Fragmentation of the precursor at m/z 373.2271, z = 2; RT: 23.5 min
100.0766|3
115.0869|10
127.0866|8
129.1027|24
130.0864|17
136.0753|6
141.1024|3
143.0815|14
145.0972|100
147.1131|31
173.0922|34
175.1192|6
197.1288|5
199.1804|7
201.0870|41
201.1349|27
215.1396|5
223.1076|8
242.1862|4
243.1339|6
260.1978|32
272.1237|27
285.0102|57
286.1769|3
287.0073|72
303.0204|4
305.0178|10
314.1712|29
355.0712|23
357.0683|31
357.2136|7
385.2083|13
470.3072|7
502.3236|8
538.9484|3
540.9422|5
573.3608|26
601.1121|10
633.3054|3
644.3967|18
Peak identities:
m/z 147.1131: y1 +K
m/z 260.1978: y2 +I
m/z 502.3236: y4 +EI
m/z 573.3608: y5 +A
m/z 644.3967: y6 +A
m/z 173.0922: b2 +TA
m/z 129.1027: y1-H2O
m/z 130.0864: y1-NH3
m/z 242.1862: y2-H2O
m/z 145.0972: a2
m/z 272.1237: int(AAE)
m/z 314.1712: int(AEI)
m/z 385.2083: int(AAEI)
Match: TAAEIIK
How sure: 98%
Modified residues: none
Calculated monoisotopic mass: 744.4382 Da
Explained intensity: 49%
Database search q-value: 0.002
Protein match: Transport-associated protein (TPE_2365, S6A925)
Protein positions: 173-179

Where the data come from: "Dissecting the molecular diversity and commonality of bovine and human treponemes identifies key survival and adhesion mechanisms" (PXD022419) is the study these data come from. Sample conditions: organism: Treponema pedis; material: cell pellet. Cleavage enzyme: trypsin. The data come from Q Exactive.